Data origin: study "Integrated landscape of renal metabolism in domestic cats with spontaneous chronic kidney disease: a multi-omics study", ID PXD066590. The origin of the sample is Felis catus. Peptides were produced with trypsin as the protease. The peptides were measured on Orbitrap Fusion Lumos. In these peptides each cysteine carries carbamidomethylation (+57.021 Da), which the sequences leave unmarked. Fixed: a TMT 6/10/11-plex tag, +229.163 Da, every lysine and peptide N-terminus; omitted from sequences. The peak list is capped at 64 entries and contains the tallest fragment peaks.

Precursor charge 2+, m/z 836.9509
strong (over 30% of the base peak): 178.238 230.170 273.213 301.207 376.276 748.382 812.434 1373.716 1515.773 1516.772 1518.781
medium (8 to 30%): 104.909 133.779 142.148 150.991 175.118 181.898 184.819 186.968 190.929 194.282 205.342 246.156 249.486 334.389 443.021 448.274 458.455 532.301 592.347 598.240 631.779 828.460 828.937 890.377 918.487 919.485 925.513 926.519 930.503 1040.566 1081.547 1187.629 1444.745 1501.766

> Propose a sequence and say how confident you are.
AFGENIGYSEK
Chance of being right: 99%

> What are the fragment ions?
whole tag 230.170
a1 273.213
b1 301.207
y1 376.276
b2 448.274
y3 592.347
b5 748.382
y5 812.434
b7 918.487
b7 M+1 919.485
y6 925.513
b8 1081.547

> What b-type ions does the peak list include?
b1, b2, b5, b7 and b8.

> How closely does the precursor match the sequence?
Theory gives m/z 836.9510; the error is then -0.1 ppm.

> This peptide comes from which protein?
Sodium/potassium-transporting ATPase subunit beta (ATP1B1, A0ABI7W9M3), residues 278 to 288.